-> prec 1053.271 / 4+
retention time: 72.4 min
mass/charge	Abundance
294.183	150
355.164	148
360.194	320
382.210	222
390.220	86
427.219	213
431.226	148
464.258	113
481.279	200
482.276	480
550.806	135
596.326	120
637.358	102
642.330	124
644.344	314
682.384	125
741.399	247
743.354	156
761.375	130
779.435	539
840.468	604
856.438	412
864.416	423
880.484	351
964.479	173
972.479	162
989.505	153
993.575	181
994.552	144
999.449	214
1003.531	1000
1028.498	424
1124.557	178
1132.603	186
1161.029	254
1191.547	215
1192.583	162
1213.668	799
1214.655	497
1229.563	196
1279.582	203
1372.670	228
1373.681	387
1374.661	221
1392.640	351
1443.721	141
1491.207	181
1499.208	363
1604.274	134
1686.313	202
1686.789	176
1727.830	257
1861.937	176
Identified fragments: 482.28 y4; 596.33 y5 +N; 743.35 y6 +M(ox); 856.44 y7 +L; 1028.50 y9 +GD; 1191.55 y10 +Y; 1392.64 y12 +NS; 1161.03 y21^2+; 1229.56 y22^2+ +H; 1499.21 y27^2+; 1604.27 y29^2+ +PL; 360.19 b3 +VPY; 741.40 b7; 840.47 b8 +V; 1003.53 b9 +Y; 1213.67 b11 +PL; 464.26 y4-18; 382.21 int. PNGI; 427.22 int. PLTD; 481.28 int. PNGIV; 637.36 int. PLPLTD; 642.33 int. PYPNGI; 644.34 int. PNGIVY
Candidate sequences:
- VPYPNGIVYPLPLTDIHNSLAADNDKNSYGDLM(ox)NPHTK | 0.90
Modified residues: oxidation on M33; Molecular formula: C187H285N49O60S; Calculated monoisotopic mass: 4209.0477 Da; Share of listed intensity explained: 53%; Cleavages seen: 14 of 37; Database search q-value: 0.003; Source protein: Merozoite surface protein 1 (MSP1, Q8I0U8); Taxon: Plasmodium falciparum; Observed mass: 4209.055 Da; Order not fixed by the main ion series: V1-Y3, P4-I7, P10-L11, P12-I16, N18-K26, N27-S28, G30-D31, P35-K38

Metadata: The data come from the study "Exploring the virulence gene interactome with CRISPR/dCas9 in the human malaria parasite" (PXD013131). The material is from Plasmodium falciparum 3D7. Sample conditions: strain: 3D7. Digestion protease: trypsin. Setup: Q Exactive HF-X, HCD.